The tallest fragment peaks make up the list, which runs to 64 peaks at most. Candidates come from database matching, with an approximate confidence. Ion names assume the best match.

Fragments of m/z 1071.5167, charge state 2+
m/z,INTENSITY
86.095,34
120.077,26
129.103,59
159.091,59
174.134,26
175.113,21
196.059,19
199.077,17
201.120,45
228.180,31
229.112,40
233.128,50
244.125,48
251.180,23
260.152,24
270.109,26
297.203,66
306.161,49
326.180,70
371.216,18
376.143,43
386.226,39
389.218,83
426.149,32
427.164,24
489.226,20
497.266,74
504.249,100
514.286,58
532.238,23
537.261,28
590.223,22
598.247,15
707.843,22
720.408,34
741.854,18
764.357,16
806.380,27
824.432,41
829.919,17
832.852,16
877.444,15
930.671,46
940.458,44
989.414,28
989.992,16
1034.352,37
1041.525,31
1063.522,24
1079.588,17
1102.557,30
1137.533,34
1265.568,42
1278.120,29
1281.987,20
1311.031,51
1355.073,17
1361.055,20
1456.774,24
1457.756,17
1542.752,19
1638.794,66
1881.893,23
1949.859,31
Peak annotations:
175.113,y1
514.286,y4
824.432,y6
1102.557,y8
1265.568,y9
1638.794,y12
1881.893,y14
989.992,y15²⁺
389.218,b3
504.249,b4
764.357,b6
877.444,b7
497.266,y4-NH3
371.216,b3-H2O
806.380,b12-NH3²⁺
1949.859,b15-H2O
233.128,a2
376.143,DPY internal
489.226,DPYL internal
537.261,PYLY internal
86.095,imm. L/I
Ranked matches:
1. YPKDPYLYYDFYPLER	near certain
PTMs: none
Molecular formula: C106H140N20O28
Monoisotopic mass: 2141.0146 Da
Share of listed intensity explained: 38%
Cleavage: one end was not made by the enzyme
Residues the ladder does not order: P5-Y6, Y9-D10, F11-Y12, P13-E15

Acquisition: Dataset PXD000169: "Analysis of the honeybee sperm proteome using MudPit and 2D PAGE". Material from Apis mellifera was analysed. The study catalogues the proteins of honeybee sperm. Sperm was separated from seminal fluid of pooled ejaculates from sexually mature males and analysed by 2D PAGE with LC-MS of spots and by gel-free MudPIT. Sample conditions: material: sperm; time: adult male, 2-3 weeks after emergence; method: MudPIT, strong cation exchange then C18, Agilent QTOF. Proteins were subjected to digestion with trypsin.